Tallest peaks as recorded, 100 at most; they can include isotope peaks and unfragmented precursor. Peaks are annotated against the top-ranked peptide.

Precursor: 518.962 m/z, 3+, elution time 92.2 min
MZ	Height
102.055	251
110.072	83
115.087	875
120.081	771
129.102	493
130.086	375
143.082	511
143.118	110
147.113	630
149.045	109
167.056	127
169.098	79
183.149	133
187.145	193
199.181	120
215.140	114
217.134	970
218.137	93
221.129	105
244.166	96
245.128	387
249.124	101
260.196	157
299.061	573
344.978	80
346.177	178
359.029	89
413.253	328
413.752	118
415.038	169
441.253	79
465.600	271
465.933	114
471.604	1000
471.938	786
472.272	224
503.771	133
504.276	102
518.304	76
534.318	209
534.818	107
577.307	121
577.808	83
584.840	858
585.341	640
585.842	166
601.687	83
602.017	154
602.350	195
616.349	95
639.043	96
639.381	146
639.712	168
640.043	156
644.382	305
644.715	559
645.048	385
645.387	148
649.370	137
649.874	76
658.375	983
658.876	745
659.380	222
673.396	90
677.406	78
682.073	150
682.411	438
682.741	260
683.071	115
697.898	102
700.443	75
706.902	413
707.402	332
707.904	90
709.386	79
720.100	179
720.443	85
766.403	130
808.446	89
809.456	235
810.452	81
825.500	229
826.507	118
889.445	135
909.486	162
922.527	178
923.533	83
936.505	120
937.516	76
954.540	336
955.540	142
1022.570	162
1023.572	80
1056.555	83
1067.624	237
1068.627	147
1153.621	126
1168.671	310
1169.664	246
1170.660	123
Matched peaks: y1 at 147.113; y2 at 260.196; y6 at 825.500; y6(2+) at 413.253; y7 at 954.540; y8 at 1067.624; y8(2+) at 534.318; y9 at 1168.671; y9(2+) at 584.840; y10(2+) at 658.375; y11(2+) at 706.902; y11(3+) at 471.604; b2 at 143.082; y1-H2O at 129.102; y1-NH3 at 130.086; y10-H2O(2+) at 649.370; y11-H2O(2+) at 697.898; a2 at 115.087; PFT internal at 346.177; immonium E at 102.055; immonium F at 120.081; y6(2+) iso1 at 413.752; y11(3+) iso1 at 471.938; y11(3+) iso2 at 472.272; y8(2+) iso1 at 534.818; y9(2+) iso1 at 585.341; y9(2+) iso2 at 585.842; y10-H2O(2+) iso1 at 649.874; y10(2+) iso1 at 658.876; y10(2+) iso2 at 659.380; y11(2+) iso1 at 707.402; y11(2+) iso2 at 707.904; y6 iso1 at 826.507; y7 iso1 at 955.540; y8 iso1 at 1068.627
Likeliest peptide: AAPFTLEYRVFLK 99%
PTMs: none; Explained intensity: 55%; Bonds covered: 8 of 12; From protein: Inorganic pyrophosphatase (Ppa1, Q9D819); Organism: Mus musculus; Order not shown by the fragments: Y8-F11

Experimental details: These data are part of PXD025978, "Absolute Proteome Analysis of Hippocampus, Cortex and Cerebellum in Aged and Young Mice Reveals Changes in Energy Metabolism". Species: Mus musculus. Conditions of this sample: strain: C57BL/10J; extract: SDS lysate, MED FASP LysC and trypsin digest. Proteins were proteolysed with trypsin. These are HCD spectra acquired on Q Exactive HF.